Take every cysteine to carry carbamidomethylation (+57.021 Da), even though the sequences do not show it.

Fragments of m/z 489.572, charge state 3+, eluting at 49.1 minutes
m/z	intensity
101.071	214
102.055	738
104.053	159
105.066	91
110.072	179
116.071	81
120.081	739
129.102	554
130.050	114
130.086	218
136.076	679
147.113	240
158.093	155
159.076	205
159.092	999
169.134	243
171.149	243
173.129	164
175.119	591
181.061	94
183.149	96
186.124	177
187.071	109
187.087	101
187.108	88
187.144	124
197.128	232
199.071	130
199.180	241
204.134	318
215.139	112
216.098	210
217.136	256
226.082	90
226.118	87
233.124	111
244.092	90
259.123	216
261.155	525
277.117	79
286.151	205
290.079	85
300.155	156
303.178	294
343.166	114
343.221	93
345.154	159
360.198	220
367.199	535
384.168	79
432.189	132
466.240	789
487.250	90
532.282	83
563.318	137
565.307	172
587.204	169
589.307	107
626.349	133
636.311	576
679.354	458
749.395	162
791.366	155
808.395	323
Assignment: SAWSQVENVYQR
ID confidence: almost certain, 99%
Not ruled out: none in contention
Modified residues: none; Calculated monoisotopic mass: 1465.6950 Da; Matched intensity: 40%; Backbone bonds with an ion: 9 of 11; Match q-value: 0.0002
Peak annotations: 159.092 -> imm. W; 466.240 -> y3; 102.055 -> imm. E; 136.076 -> imm. Y; 175.119 -> y1; 679.354 -> y5; 808.395 -> y6; 303.178 -> y2; 101.071 -> imm. Q; 286.151 -> y2-NH3; 159.076 -> b2; 565.307 -> y4; 345.154 -> b3; 791.366 -> y6-NH3; 158.093 -> y1-NH3; 432.189 -> b4
Likely also present: GSATCELIFENAR (3+, m/z 489.90): 216.098 -> b3; 360.198 -> y3; 636.311 -> y5; 749.395 -> y6

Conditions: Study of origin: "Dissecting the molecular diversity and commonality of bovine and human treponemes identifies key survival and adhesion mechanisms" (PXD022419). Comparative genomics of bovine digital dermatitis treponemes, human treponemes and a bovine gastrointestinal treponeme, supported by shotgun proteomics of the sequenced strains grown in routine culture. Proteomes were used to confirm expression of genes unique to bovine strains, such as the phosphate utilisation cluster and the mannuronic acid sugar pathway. Sample details: material: cell pellet. enzyme=trypsin. Note that the instrument was Q Exactive.